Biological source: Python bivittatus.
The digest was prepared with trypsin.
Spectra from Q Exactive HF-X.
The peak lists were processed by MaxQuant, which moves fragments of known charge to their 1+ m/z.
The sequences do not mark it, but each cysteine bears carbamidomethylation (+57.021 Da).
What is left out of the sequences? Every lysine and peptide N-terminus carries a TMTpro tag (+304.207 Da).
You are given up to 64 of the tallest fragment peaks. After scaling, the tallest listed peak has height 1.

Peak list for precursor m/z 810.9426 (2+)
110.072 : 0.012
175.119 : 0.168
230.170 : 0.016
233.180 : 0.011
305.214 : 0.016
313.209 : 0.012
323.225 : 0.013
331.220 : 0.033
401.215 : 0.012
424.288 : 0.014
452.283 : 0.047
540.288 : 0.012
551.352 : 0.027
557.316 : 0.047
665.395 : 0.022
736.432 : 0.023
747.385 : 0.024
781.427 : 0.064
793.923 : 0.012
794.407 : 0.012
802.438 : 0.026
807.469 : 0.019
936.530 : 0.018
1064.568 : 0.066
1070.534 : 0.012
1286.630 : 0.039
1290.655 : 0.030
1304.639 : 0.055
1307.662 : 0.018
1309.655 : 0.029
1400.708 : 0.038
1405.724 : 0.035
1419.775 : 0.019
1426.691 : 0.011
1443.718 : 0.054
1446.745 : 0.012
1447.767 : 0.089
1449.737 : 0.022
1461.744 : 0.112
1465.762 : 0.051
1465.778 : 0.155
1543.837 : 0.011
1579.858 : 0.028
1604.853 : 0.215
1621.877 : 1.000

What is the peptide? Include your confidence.
FVNAAQEPERR, probability 0.99

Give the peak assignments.
175.119 is y1, 305.214 is intact tag, 313.209 is y2-18, 331.220 is y2, 424.288 is a1, 452.283 is b1, 540.288 is y4-17, 551.352 is b2, 557.316 is y4, 665.395 is b3, 736.432 is b4, 807.469 is b5, 1064.568 is b7, 1070.534 is y9, 1290.655 is b9